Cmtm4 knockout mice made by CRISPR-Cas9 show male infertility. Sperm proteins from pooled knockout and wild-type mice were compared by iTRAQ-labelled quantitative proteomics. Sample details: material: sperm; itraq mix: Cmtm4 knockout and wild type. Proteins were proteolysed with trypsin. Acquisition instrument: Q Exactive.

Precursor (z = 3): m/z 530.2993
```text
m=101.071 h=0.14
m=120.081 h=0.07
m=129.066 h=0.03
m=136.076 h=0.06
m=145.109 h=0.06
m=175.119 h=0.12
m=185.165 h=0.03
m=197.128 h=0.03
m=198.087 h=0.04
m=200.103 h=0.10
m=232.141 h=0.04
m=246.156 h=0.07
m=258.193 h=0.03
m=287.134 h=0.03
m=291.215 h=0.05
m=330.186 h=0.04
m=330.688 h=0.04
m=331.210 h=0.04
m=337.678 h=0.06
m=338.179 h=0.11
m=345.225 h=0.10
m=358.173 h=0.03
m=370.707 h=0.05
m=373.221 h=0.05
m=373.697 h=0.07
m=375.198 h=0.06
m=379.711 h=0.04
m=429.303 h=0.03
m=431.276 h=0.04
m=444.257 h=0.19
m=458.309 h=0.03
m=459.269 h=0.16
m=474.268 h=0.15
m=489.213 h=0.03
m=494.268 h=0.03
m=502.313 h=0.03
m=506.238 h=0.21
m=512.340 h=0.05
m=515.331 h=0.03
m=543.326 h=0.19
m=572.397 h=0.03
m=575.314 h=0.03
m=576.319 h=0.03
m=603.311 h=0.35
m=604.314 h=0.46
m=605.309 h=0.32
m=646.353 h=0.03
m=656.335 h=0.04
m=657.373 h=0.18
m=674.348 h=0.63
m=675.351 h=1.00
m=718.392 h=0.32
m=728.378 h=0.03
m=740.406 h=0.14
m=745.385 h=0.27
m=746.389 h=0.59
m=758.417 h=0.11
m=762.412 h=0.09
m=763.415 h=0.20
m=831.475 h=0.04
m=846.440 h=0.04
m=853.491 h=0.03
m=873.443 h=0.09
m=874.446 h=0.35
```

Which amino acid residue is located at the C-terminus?
That is arginine (R).

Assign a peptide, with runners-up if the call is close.
#1 [iTRAQ4plex]-LDAVNTLLVMAER (prob. 99%)

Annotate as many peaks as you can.
145.109 (intact tag), 175.119 (y1), 258.193 (b1), 287.134 (y2-NH3), 345.225 (a2), 358.173 (y3-NH3), 373.221 (b2), 375.198 (y3), 444.257 (b3), 489.213 (y4-NH3), 506.238 (y4), 515.331 (a4), 543.326 (b4), 605.309 (y5), 657.373 (b5), 718.392 (y6), 740.406 (b6-H2O), 758.417 (b6), 831.475 (y7), 853.491 (b7-H2O)

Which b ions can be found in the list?
b1, b2, b3, b4, b5 and b6.

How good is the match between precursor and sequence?
Computed m/z 530.2998, giving -1.0 ppm error.

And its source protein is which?
Myoferlin (Myof, Q69ZN7), residues 641 to 653.

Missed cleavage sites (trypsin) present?
No missed cleavages.